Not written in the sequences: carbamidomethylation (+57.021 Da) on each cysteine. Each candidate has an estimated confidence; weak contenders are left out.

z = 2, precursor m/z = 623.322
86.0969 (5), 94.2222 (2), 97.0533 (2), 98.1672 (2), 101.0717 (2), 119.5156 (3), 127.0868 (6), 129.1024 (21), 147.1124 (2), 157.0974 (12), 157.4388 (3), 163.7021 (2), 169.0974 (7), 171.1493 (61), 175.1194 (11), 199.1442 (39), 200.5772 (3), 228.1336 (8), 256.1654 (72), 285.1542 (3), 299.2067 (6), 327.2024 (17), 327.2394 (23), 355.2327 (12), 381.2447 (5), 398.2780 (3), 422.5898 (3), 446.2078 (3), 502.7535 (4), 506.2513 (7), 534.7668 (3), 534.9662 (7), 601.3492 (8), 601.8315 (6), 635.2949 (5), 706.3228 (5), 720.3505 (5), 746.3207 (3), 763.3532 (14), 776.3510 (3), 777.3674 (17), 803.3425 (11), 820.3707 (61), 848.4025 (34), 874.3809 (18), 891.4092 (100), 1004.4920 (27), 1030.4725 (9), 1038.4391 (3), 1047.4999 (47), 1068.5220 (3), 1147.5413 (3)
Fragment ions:
- 175.1194: y1
- 506.2513: y3
- 635.2949: y4
- 706.3228: y5
- 763.3532: y6
- 820.3707: y7
- 891.4092: y8
- 446.2078: y8^2
- 1047.4999: y10
- 199.1442: b2
- 256.1654: b3
- 355.2327: b4
- 746.3207: y6-NH3
- 803.3425: y7-NH3
- 874.3809: y8-NH3
- 1030.4725: y10-NH3
- 171.1493: a2
- 327.2394: a4
- 129.1024: internal VG-CO
- 157.0974: internal VG
- 228.1336: internal GVA
- 285.1542: internal GVAG
- 327.2024: internal VGVA
Top hit: VVGVAGGAEK[Carbamyl]CR
Est. probability: 90%
Modified residues: carbamylation on K10; Calculated mass: 1244.6296 Da; Bonds covered: 9 of 11; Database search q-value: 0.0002; Precursor neutral mass: 1244.629 Da; Residues whose order the peaks leave open: K10-C11

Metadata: Sample from Pseudomonas aeruginosa BWHPSA046. Conditions of this sample: strain: PAO1; material: total cell lysate; extract: streptavidin enrichment of desthiobiotin-clicked proteins. Digestion protease: trypsin. Recorded on Q Exactive Plus. Fragments with a clear isotope pattern were recalculated as singly charged ions.